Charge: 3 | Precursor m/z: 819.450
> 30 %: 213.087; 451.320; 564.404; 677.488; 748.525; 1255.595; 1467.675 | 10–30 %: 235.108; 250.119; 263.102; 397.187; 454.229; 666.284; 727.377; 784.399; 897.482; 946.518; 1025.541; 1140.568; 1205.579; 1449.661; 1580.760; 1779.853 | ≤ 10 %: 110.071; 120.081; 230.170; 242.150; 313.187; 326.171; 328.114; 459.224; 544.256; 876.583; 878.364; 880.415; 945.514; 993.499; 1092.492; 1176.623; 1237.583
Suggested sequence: DFLTLHGLQDDPDLQALLK[TMTpro]
Estimated confidence: firm, 99%
Alternative assignments: none in contention
PTMs: a TMTpro tag on K19; Monoisotopic mass: 2455.3283 Da; Share of listed intensity explained: 85%; Bonds covered: 13 of 18; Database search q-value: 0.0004; Protein match: 1-phosphatidylinositol 4,5-bisphosphate phosphodiesterase delta-1 (Plcd1, P10688); Protein's organism: Rattus norvegicus; Neutral mass: 2455.328 Da; Stretches of unproven order: D1-F2, L3-H6, P12-D13
Ion assignments: 451.320 y1; 564.404 y2; 677.488 y3; 748.525 y4; 876.583 y5; 263.102 b2; 727.377 b6; 784.399 b7; 897.482 b8; 1025.541 b9; 1140.568 b10; 1255.595 b11; 1467.675 b13; 1580.760 b14; 1779.853 b16; 459.224 b4-H2O; 1237.583 b11-H2O; 1449.661 b13-H2O; 235.108 a2; 213.087 DP internal; 242.150 LQ internal; 313.187 LQA internal; 326.171 PDL internal; 328.114 DDP internal; 454.229 PDLQ internal; 110.071 H immonium; 120.081 F immonium

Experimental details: Species of origin: Rattus norvegicus. The sample: material: hippocampus; time: young adult (8 weeks old at start); tmt mix: ethanol gavage and water gavage rats; fraction: 21. The digest was prepared with trypsin. Instrument = Q Exactive HF.